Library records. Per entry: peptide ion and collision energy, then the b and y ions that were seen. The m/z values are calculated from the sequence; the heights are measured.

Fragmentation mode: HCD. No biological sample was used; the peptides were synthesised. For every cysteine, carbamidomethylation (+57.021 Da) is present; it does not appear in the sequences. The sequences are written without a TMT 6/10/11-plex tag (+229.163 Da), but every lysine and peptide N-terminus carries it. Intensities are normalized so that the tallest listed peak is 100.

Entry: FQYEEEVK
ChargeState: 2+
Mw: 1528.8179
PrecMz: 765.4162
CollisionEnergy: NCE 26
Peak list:
* 376.276|93 (y1)
* 377.239|85 (b1)
* 475.344|96 (y2)
* 505.297|100 (b2)
* 604.387|41 (y3)
* 668.361|39 (b3)
* 733.429|62 (y4)
* 797.403|70 (b4)
* 862.472|57 (y5)
* 926.446|62 (b5)
* 1025.535|85 (y6)
* 1055.488|85 (b6)
* 1153.594|78 (y7)
* 1154.557|82 (b7)

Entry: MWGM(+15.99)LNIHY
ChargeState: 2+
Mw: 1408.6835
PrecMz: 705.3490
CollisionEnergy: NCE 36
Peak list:
* 182.081|6 (y1)
* 319.140|100 (y2)
* 361.211|33 (b1)
* 432.224|6 (y3)
* 546.267|6 (y4)
* 547.290|25 (b2)
* 604.311|55 (b3)
* 659.351|12 (y5)
* 751.347|66 (b4)
* 864.431|28 (b5)
* 978.474|72 (b6)
* 1049.487|3 (y8)
* 1091.558|19 (b7)

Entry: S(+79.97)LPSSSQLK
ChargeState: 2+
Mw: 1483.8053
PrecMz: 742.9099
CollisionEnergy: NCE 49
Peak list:
* 376.276|100 (y1)
* 397.169|40 (b1)
* 489.360|37 (y2)
* 617.418|8 (y3)
* 704.450|9 (y4)
* 791.482|5 (y5)
* 878.514|5 (y6)
* 975.567|8 (y7)

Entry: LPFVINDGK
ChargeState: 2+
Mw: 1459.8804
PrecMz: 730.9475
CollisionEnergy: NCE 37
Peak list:
* 343.254|100 (b1)
* 376.276|8 (y1)
* 433.297|80 (y2)
* 440.307|5 (b2)
* 548.324|15 (y3)
* 559.824|7 (y8^2+)
* 587.375|14 (b3)
* 662.367|37 (y4)
* 686.444|16 (b4)
* 775.451|33 (y5)
* 799.528|7 (b5)
* 874.520|14 (y6)
* 913.571|3 (b6)
* 1021.588|7 (y7)
* 1028.598|11 (b7)
* 1118.641|76 (y8)

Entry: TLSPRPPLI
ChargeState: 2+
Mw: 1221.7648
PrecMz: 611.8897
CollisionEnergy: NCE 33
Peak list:
* 132.102|1 (y1)
* 245.186|2 (y2)
* 331.218|40 (b1)
* 342.239|11 (y3)
* 392.748|44 (b5^2+)
* 439.292|100 (y4)
* 441.274|5 (b6^2+)
* 444.302|23 (b2)
* 489.800|3 (b7^2+)
* 531.334|42 (b3)
* 546.342|22 (b8^2+)
* 595.393|1 (y5)
* 692.445|15 (y6)
* 779.477|14 (y7)
* 784.488|16 (b5)
* 892.561|15 (y8)